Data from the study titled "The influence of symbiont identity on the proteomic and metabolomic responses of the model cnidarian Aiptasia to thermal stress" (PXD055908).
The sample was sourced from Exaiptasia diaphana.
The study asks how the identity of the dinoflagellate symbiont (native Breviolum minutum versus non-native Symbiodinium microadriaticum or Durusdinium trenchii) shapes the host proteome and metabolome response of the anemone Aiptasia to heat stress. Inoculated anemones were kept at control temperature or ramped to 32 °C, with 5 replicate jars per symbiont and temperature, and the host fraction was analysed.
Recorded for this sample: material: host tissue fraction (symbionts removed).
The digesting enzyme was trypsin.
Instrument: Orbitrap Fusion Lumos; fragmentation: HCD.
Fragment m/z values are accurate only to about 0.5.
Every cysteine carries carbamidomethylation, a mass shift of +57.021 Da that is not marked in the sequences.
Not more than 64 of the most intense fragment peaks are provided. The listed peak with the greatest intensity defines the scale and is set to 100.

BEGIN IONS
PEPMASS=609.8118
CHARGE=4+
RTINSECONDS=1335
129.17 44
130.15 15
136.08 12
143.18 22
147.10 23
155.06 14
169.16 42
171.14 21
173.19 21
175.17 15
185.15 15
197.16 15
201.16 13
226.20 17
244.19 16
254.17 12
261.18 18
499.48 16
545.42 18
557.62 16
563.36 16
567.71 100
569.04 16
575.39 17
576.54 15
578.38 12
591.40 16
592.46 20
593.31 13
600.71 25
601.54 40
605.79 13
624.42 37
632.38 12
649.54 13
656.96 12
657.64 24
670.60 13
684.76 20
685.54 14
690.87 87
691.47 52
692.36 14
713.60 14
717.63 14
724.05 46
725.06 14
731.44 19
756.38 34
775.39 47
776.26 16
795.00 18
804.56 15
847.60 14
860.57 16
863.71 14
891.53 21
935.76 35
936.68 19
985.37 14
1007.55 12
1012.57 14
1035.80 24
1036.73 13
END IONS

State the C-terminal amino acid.
K, that is, lysine.

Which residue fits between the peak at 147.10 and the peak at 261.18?
gap=114.08; residue=asparagine (N); residue mass=114.04

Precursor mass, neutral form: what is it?
2435.218 Da, i.e. (m/z − 1.00728) × 4.

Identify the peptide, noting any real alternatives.
1) LGPVTVGSHYKGQDHEGQVSVNK (prob. 99%)

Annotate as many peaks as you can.
y1-H2O (129.17); immonium Y (136.08); a2 (143.18); y1 (147.10); b2 (171.14); y2-NH3 (244.19); y2 (261.18); y9^2 (499.48); b7 (624.42); y12^2 (649.54); y19^3 (690.87); y13^2 (713.60); y20^3 (724.05); y7 (731.44); y21^3 (756.38); y22^3 (775.39); y14^2 (795.00); y8 (860.57); y15^2 (863.71); y17^2 (935.76); y19^2 (1035.80)